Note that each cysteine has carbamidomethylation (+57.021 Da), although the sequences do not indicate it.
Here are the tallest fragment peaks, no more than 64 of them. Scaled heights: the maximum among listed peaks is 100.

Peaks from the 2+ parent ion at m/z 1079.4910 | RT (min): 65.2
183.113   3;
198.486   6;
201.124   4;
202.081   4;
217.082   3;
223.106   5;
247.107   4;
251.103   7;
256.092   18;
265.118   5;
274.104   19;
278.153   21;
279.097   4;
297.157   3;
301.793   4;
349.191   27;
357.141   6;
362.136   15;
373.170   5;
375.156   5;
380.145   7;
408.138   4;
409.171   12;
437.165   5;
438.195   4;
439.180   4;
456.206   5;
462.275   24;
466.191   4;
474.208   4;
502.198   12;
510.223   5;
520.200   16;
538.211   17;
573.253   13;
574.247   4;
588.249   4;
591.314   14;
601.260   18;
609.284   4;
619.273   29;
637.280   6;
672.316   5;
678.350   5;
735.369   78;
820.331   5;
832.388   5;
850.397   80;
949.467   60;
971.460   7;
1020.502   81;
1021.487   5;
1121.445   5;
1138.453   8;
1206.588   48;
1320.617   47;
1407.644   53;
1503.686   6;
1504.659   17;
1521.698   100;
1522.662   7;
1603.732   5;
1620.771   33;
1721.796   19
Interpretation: GTDYTVNSNWAVDGSELAMK, 99%
Chemical formula: C92H140N24O34S; Calculated mass: 2156.9684 Da; Share of listed intensity explained: 87%; Backbone bonds with an ion: 16 of 19; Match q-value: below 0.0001; Protein match: Peptidase M43 pregnancy-associated plasma-A domain-containing protein (SMACR_06893, A0A8S8ZXD6); Position in protein: 111-130; Organism: Sordaria macrospora
Interpreted peaks: 183.11: internal TV-H2O, 201.12: internal TV, 202.08: internal NS, 217.08: internal TD, 247.11: internal YT-H2O, 251.10: internal DY-CO, 256.09: b3-H2O, 265.12: internal YT, 274.10: b3, 278.15: y2, 279.10: internal DY, 349.19: y3, 362.14: internal TDY-H2O, 380.15: internal TDY, 409.17: a4, 437.17: b4, 462.28: y4, 510.22: a5, 520.20: b5-H2O, 538.21: b5, 591.31: y5, 609.28: a6, 619.27: b6-H2O, 637.28: b6, 678.35: y6, 735.37: y7, 820.33: b8-H2O, 832.39: y8-H2O, 850.40: y8, 949.47: y9, 1020.50: y10, 1121.45: b10-NH3, 1206.59: y11, 1320.62: y12, 1407.64: y13, 1503.69: y14-H2O, 1504.66: y14-NH3, 1521.70: y14, 1603.73: y15-NH3, 1620.77: y15, 1721.80: y16

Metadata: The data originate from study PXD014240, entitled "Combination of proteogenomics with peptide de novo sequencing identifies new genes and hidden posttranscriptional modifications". Organism(s): Sordaria macrospora. Enzyme: trypsin.